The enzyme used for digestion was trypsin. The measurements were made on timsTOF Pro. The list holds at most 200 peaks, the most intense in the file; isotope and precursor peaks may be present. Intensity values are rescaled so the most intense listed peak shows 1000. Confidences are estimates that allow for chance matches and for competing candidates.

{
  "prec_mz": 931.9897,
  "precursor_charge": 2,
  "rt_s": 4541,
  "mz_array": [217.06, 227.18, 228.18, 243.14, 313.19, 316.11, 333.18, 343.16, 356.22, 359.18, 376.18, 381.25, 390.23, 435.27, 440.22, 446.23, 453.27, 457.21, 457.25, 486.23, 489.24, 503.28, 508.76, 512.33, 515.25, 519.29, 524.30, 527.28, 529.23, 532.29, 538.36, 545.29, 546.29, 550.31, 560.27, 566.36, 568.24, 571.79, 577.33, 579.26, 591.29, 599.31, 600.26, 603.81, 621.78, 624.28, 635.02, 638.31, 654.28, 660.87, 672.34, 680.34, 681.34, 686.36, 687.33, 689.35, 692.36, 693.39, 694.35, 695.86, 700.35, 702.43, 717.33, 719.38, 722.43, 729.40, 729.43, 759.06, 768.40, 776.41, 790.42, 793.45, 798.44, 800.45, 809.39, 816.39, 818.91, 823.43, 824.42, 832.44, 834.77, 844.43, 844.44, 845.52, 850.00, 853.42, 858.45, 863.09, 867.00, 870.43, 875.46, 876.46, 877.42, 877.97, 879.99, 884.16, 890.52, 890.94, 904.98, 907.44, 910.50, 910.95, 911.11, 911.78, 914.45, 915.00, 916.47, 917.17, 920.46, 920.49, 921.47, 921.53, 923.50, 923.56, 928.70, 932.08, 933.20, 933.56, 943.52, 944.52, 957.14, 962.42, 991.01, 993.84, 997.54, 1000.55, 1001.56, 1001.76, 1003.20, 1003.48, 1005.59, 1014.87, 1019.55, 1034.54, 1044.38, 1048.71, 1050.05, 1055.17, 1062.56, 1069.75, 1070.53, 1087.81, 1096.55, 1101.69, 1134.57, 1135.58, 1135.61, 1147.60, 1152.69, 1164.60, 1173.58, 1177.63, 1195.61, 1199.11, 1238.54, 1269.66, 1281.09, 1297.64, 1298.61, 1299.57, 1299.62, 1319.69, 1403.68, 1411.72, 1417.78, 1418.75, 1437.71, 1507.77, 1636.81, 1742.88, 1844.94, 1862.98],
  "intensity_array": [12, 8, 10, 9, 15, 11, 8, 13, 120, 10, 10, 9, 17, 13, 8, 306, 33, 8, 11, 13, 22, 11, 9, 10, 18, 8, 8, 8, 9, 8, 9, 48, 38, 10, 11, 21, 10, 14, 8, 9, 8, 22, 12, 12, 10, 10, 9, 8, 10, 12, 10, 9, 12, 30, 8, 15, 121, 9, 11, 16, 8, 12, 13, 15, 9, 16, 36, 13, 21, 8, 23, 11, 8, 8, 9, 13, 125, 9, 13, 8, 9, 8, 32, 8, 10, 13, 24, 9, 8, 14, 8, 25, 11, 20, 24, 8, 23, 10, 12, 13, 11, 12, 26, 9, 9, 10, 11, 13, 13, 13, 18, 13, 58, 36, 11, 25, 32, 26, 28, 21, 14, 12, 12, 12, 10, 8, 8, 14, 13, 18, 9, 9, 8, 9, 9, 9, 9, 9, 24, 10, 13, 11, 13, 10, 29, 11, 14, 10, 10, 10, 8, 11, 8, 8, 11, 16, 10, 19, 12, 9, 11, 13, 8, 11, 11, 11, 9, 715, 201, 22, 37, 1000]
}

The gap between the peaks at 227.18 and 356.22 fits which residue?
Gap: 129.04 | Match: glutamate (E) | Residue mass: 129.04

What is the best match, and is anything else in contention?
ILEPIYDVEVFVPSDK, 99%

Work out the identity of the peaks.
227.18 (b2), 356.22 (b3), 435.27 (b4-H2O), 446.23 (y4), 453.27 (b4), 489.24 (int. PIYD), 527.28 (y5-H2O), 538.36 (a5), 545.29 (y5), 566.36 (b5), 692.36 (y6), 729.43 (b6), 818.91 (y14++), 844.44 (b7), 875.46 (y15++), 920.46 (y8), 923.50 (precursor-NH3++), 943.52 (b8), 944.52 (b8 isotope), 1019.55 (y9), 1134.57 (y10), 1135.58 (y10 isotope), 1297.64 (y11), 1417.78 (b12), 1507.77 (y13), 1636.81 (y14), 1862.98 (precursor)